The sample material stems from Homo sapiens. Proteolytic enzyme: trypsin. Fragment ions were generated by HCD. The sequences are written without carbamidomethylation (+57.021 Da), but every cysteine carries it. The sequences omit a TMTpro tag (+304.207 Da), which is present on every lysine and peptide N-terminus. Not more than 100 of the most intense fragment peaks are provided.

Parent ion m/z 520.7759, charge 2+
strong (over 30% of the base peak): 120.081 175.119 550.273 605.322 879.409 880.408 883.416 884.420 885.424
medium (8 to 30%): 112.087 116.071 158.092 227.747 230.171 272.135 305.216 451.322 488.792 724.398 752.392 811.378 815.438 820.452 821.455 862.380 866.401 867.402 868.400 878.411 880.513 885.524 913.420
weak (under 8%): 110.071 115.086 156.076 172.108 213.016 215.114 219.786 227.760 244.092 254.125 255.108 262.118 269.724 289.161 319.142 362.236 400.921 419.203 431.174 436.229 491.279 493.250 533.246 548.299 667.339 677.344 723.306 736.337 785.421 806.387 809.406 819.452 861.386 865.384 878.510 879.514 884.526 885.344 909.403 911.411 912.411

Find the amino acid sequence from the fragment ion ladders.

The 2+ precursor ion, m/z 520.7759, has neutral mass 1039.537 Da.

y ladder, starting at 19.018 for water plus a proton, read from the C-terminus:
y1 175.119: +156.101 = R
y(n) 289.161: +114.042 = a mass that would fit N, or G + G
y(n) 436.229: +147.068 = F
y(n) 493.250: +57.021 = G
y(n) 550.273: +57.023 = G
Intact peptide (MH+) less the final y ion: 490.27 = tentatively W, or A + D, or E + G, after taking off the terminal +304.21, order unknown

b series | from N-terminus | start H+ (1.007):
b1 362.236: +361.229 = G with the terminal +304.21
b2 491.279: +129.043 = E
b3 548.299: +57.020 = G
b4 605.322: +57.023 = G
b5 752.392: +147.070 = F
b6 809.406: +57.014 = G
Between the last b ion and the whole peptide (MH+ - H2O): 213.13 = tentatively G + R, or N + V, order unknown

The complement of y 175.119 lies 57.03 from b 809.406: G

matched_peptide = GEGGFGGR; calculated_mass = 1039.537 Da.

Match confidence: secure
Annotated peaks:
mz,ion
550.273,y6
175.119,y1
120.081,imm. F
605.322,b4
158.092,y1-17
112.087,imm. R-17
272.135,y3-17
724.398,a5
752.392,b5
305.216,cleaved tag
548.299,b3
491.279,b2
533.246,y6-17
809.406,b6
419.203,y4-17
215.114,y2-17
362.236,b1
493.250,y5
436.229,y4
262.118,internal-GGF
289.161,y3
244.092,internal-EGG
319.142,internal-GGFG